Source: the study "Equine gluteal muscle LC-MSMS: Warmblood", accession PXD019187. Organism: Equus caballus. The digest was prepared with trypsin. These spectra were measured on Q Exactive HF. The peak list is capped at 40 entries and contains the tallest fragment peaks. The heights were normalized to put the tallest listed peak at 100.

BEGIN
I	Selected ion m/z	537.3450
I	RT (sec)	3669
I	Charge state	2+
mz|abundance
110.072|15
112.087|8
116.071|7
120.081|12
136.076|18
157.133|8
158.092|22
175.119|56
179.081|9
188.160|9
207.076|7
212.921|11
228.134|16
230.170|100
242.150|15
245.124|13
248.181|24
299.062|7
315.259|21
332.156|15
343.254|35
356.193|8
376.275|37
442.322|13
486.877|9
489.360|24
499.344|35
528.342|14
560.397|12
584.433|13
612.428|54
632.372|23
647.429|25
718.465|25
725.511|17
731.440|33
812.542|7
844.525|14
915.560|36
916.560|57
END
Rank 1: (tmt)-LVGIISSR
Reliability: 99%
Formula: C45[13C]4H89N12[15N]O13; Cleavages seen: 7 of 7; Order not fixed by the main ion series: none
Identified fragments: R-NH3 immonium = 112.09, y1-NH3 = 158.09, y1 = 175.12, tag ion = 230.17, y2-NH3 = 245.12, a1 = 315.26, y3-NH3 = 332.16, b1 = 343.25, b2 = 442.32, b3 = 499.34, p-H2O(2+) = 528.34, a4 = 584.43, b4 = 612.43, y6 = 632.37, b5 = 725.51, y7 = 731.44, b6 = 812.54